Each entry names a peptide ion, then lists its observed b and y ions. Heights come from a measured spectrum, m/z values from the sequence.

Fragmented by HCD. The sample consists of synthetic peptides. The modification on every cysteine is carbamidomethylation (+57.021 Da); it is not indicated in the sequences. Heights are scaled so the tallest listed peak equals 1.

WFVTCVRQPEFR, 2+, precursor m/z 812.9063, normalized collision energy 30
175.119 [0.20] = y1
322.187 [1.00] = y2
334.155 [0.30] = b2
548.283 [0.08] = y4
676.341 [0.07] = y5
1077.530 [0.06] = b8
1303.625 [0.75] = b10
1450.694 [0.08] = b11

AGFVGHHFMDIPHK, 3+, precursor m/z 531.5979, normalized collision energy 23
129.066 [0.14] = b2
147.113 [0.22] = y1
276.134 [0.41] = b3
353.675 [0.03] = b7(2+)
375.203 [0.09] = b4
381.224 [0.13] = y3
427.209 [0.11] = b8(2+)
432.224 [0.03] = b5
444.226 [0.14] = y7(2+)
492.729 [0.09] = b9(2+)
494.309 [0.15] = y4
512.755 [0.13] = y8(2+)
550.243 [0.14] = b10(2+)
569.283 [0.04] = b6
581.285 [0.16] = y9(2+)
606.785 [0.06] = b11(2+)
609.336 [0.14] = y5
609.795 [1.00] = y10(2+)
655.311 [0.12] = b12(2+)
659.330 [0.91] = y11(2+)
706.342 [0.06] = b7
723.840 [0.19] = b13(2+)
732.864 [0.50] = y12(2+)
740.376 [0.15] = y6
761.375 [0.40] = y13(2+)
887.444 [0.05] = y7
1024.503 [0.03] = y8
1212.562 [0.03] = b11

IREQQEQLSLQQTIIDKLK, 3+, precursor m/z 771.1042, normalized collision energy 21
147.113 [0.61] = y1
260.197 [0.20] = y2
388.292 [0.65] = y3
456.730 [0.67] = b7(2+)
479.800 [0.18] = y8(2+)
503.319 [0.30] = y4
513.272 [0.41] = b8(2+)
543.830 [0.46] = y9(2+)
556.788 [0.65] = b9(2+)
600.372 [0.26] = y10(2+)
616.403 [0.54] = y5
643.888 [0.39] = y11(2+)
677.360 [0.88] = b11(2+)
700.430 [0.20] = y12(2+)
729.487 [0.50] = y6
741.389 [0.74] = b12(2+)
764.459 [0.15] = y13(2+)
784.395 [0.39] = b6
791.913 [0.53] = b13(2+)
828.980 [0.13] = y14(2+)
830.535 [1.00] = y7
848.455 [0.26] = b14(2+)
904.997 [0.22] = b15(2+)
912.453 [0.42] = b7
958.593 [0.75] = y8
962.510 [0.59] = b16(2+)
1025.537 [0.53] = b8
1026.558 [0.31] = b17(2+)
1083.100 [0.76] = b18(2+)
1086.652 [0.66] = y9
1112.569 [0.37] = b9
1199.736 [0.18] = y10
1225.654 [0.38] = b10
1286.768 [0.36] = y11
1353.712 [0.18] = b11

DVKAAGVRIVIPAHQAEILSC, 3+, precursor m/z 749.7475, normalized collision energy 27
179.048 [0.73] = y1
215.103 [0.03] = b2
266.081 [1.00] = y2
343.198 [0.02] = b3
379.165 [0.16] = y3
399.235 [0.01] = b8(2+)
414.235 [0.05] = b4
455.777 [0.01] = b9(2+)
485.272 [0.02] = b5
492.249 [0.04] = y4
505.311 [0.05] = b10(2+)
542.293 [0.01] = b6
561.853 [0.08] = b11(2+)
563.271 [0.01] = y10(2+)
610.380 [0.01] = b12(2+)
621.291 [0.01] = y5
641.362 [0.01] = b7
645.898 [0.02] = b13(2+)
714.428 [0.08] = b14(2+)
778.457 [0.14] = b15(2+)
813.976 [0.12] = b16(2+)
853.475 [0.01] = y15(2+)
878.497 [0.47] = b17(2+)
881.985 [0.02] = y16(2+)
917.504 [0.05] = y17(2+)
935.039 [0.46] = b18(2+)
953.022 [0.11] = y18(2+)
957.446 [0.01] = y8
991.581 [0.38] = b19(2+)
1009.615 [0.02] = b10
1017.070 [0.05] = y19(2+)
1035.097 [0.15] = b20(2+)
1122.699 [0.09] = b11
1125.536 [0.05] = y10
1238.620 [0.01] = y11
1290.789 [0.02] = b13
1427.848 [0.01] = b14

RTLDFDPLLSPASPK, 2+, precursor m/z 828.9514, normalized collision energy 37
147.113 [0.15] = y1
244.166 [0.55] = y2
258.156 [0.01] = b2
331.198 [0.20] = y3
371.240 [0.02] = b3
402.235 [0.01] = y4
423.211 [0.10] = b7(2+)
479.753 [0.01] = b8(2+)
486.267 [0.28] = b4
499.287 [0.19] = y5
536.295 [0.01] = b9(2+)
579.811 [0.01] = b10(2+)
586.320 [0.09] = y6
586.322 [0.09] = y11(2+)
633.336 [0.03] = b5
699.404 [0.02] = y7
748.362 [1.00] = b6
812.488 [0.01] = y8
845.415 [0.05] = b7
909.540 [0.08] = y9
958.499 [0.17] = b8
1071.583 [0.09] = b9
1158.615 [0.11] = b10
1171.636 [0.02] = y11
1255.668 [0.01] = b11
1326.705 [0.03] = b12
1413.737 [0.06] = b13

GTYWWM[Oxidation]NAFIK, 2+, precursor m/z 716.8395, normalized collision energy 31
147.113 [0.25] = y1
159.076 [0.05] = b2
260.197 [0.14] = y2
407.265 [0.15] = y3
478.302 [0.10] = y4
508.219 [0.11] = b4
556.273 [0.15] = y8(2+)
592.345 [0.22] = y5
637.805 [0.01] = y9(2+)
694.298 [0.03] = b5
739.381 [0.46] = y6
925.460 [1.00] = y7
1111.539 [0.39] = y8
1274.603 [0.06] = y9

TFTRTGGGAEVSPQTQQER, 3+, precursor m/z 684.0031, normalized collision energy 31
175.119 [0.06] = y1
249.123 [0.07] = b2
304.162 [0.03] = y2
304.164 [0.03] = b5(2+)
331.167 [0.01] = y5(2+)
425.214 [0.05] = b9(2+)
432.220 [0.06] = y3
443.723 [0.76] = y7(2+)
487.239 [0.18] = y8(2+)
489.736 [0.21] = b10(2+)
506.272 [0.02] = b4
539.270 [0.04] = b11(2+)
560.279 [0.09] = y4
582.786 [0.09] = b12(2+)
661.326 [0.26] = y5
665.323 [0.03] = y12(2+)
721.363 [0.02] = b7
778.384 [0.04] = b8
789.385 [0.16] = y6
849.421 [0.18] = b9
886.438 [1.00] = y7
901.443 [0.06] = y17(2+)
973.470 [0.42] = y8
978.464 [0.70] = b10
1072.538 [0.07] = y9
1077.532 [0.25] = b11
1164.564 [0.26] = b12

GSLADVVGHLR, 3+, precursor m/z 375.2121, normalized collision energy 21
145.061 [0.15] = b2
175.119 [0.03] = y1
213.135 [0.02] = y3(2+)
241.645 [0.03] = y4(2+)
258.145 [0.06] = b3
288.203 [0.04] = y2
291.180 [0.11] = y5(2+)
329.182 [0.02] = b4
340.714 [0.16] = y6(2+)
398.227 [0.33] = y7(2+)
425.262 [0.06] = y3
433.746 [1.00] = y8(2+)
482.283 [0.48] = y4
490.288 [0.40] = y9(2+)
543.277 [0.01] = b6
581.352 [0.35] = y5
680.420 [0.07] = y6
795.447 [0.12] = y7
866.484 [0.03] = y8

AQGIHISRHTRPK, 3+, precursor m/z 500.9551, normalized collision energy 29
147.113 [0.04] = y1
200.103 [0.21] = b2
257.124 [0.09] = b3
441.257 [0.04] = y7(2+)
497.799 [0.05] = y8(2+)
566.328 [0.23] = y9(2+)
622.870 [0.05] = y10(2+)
629.350 [0.74] = b11(2+)
651.381 [1.00] = y11(2+)
707.383 [0.03] = b7
715.410 [0.05] = y12(2+)

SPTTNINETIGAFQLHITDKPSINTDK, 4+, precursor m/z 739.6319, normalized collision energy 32
147.113 [0.07] = y1
185.092 [0.14] = b2
262.140 [0.05] = y2
286.140 [0.05] = b3
363.187 [0.06] = y3
387.187 [0.03] = b4
387.703 [0.07] = y7(2+)
451.751 [0.03] = y8(2+)
456.909 [0.02] = y12(3+)
477.230 [0.11] = y4
501.230 [0.18] = b5
586.312 [0.13] = y15(3+)
590.314 [0.03] = y5
609.992 [0.03] = y16(3+)
614.314 [0.24] = b6
616.330 [0.03] = y11(2+)
628.999 [0.06] = y17(3+)
666.693 [0.02] = y18(3+)
677.346 [0.07] = y6
684.859 [0.12] = y12(2+)
728.357 [0.12] = b7
741.402 [0.12] = y13(2+)
774.399 [0.36] = y7
805.431 [0.09] = y14(2+)
857.400 [0.18] = b8
878.965 [0.21] = y15(2+)
902.494 [0.17] = y8
914.484 [0.16] = y16(2+)
942.994 [1.00] = y17(2+)
958.448 [0.10] = b9
999.536 [0.28] = y18(2+)
1017.521 [0.05] = y9
1050.060 [0.12] = y19(2+)
1114.582 [0.03] = y20(2+)
1118.569 [0.21] = y10
1128.553 [0.03] = b11
1171.603 [0.04] = y21(2+)
1231.653 [0.12] = y11
1368.712 [0.11] = y12
1481.796 [0.03] = y13